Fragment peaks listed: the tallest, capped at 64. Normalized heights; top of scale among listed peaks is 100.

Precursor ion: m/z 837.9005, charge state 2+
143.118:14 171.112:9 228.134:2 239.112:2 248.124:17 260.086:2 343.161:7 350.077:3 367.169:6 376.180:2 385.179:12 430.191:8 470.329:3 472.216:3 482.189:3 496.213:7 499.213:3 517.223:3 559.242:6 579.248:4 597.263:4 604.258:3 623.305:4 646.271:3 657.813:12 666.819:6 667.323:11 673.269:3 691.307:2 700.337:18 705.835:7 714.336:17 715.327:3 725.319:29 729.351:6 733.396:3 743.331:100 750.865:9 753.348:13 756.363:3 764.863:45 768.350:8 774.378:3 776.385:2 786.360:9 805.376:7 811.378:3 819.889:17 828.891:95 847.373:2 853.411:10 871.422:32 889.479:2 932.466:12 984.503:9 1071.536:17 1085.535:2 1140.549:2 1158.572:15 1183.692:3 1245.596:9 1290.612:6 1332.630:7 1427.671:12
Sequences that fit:
  GLGDSSSSLKPSSSHTQ - 0.99
Modifications: none
Chemical formula: C67H111N21O29
Mass error: +0.5 ppm
Backbone bonds with an ion: 15 of 16
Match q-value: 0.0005
Protein match: Probable alpha,alpha-trehalose-phosphate synthase [UDP-forming] 8 (TPS8, Q0WUI9)
Protein positions: 833-849
Protein's organism: Arabidopsis thaliana
Measured neutral mass: 1673.786 Da
Specificity: one end was not made by the enzyme
Residues whose order the peaks leave open: G1-L2
Matched peaks:
143.118: a2
171.112: b2
228.134: b3
239.112: internal HT
248.124: y2
260.086: internal GDS
343.161: b4
367.169: y3-H2O
385.179: y3
430.191: b5
472.216: y4
496.213: internal PSSSH
499.213: b6-H2O
517.223: b6
559.242: y5
597.263: internal PSSSHT
604.258: b7
623.305: y12(2+)
646.271: y6
657.813: y13-H2O(2+)
666.819: y13(2+)
673.269: b8-H2O
705.835: b15-NH3(2+)
714.336: b15(2+)
715.327: y14-H2O(2+)
725.319: y7-H2O
743.331: y7
764.863: b16(2+)
786.360: b9-H2O
828.891: precursor-H2O(2+)
853.411: y8-H2O
871.422: y8
932.466: b10
984.503: y9
1071.536: y10
1140.549: y11-H2O
1158.572: y11
1245.596: y12
1290.612: b14
1332.630: y13
1427.671: b15

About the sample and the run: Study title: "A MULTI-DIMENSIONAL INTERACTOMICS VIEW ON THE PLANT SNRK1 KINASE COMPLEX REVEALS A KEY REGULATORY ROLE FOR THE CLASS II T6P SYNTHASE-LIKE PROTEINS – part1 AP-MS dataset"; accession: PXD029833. Species sampled: Arabidopsis thaliana. The digesting enzyme was trypsin.